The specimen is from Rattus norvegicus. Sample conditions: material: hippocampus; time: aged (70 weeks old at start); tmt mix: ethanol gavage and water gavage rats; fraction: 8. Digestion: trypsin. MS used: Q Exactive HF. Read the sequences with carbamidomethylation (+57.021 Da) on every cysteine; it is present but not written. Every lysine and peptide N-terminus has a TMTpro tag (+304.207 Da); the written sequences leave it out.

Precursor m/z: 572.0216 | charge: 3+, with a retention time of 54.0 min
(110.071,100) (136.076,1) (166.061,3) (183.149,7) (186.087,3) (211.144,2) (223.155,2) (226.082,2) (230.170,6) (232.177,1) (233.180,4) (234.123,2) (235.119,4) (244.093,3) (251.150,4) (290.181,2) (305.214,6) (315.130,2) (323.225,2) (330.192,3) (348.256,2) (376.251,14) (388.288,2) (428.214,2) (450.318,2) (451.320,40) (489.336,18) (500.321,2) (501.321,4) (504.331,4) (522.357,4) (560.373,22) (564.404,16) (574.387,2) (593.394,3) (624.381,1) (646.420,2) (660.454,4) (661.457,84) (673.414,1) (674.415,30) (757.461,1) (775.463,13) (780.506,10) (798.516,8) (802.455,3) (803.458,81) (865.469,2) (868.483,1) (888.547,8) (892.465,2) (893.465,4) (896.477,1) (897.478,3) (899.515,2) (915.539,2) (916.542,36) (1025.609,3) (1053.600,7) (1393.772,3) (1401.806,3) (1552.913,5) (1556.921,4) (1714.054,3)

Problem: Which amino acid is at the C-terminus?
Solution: K, that is, lysine.

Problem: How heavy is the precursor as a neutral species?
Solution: 1713.043 Da; that is (m/z − 1.00728) times 3.

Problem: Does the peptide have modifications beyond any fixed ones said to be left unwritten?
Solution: No reportable modification.

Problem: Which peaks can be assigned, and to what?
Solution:
m/z 110.071: immonium H
m/z 183.149: int PI-CO
m/z 186.087: int AN
m/z 211.144: int PI
m/z 223.155: int LH-CO
m/z 226.082: int NE-H2O
m/z 235.119: int HP
m/z 244.093: int NE
m/z 251.150: int LH
m/z 305.214: tag ion
m/z 315.130: int ANE
m/z 348.256: a1
m/z 376.251: b1
m/z 428.214: int LANE
m/z 451.320: y1
m/z 489.336: b2
m/z 560.373: b3
m/z 564.404: y2
m/z 646.420: a4
m/z 661.457: y3
m/z 674.415: b4
m/z 775.463: a5
m/z 780.506: y4-H2O
m/z 798.516: y4
m/z 803.458: b5
m/z 888.547: a6
m/z 899.515: b6-NH3
m/z 916.542: b6
m/z 1025.609: a7
m/z 1053.600: b7
m/z 1714.054: prec

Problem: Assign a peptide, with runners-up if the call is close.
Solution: ALANELHPIK (99%)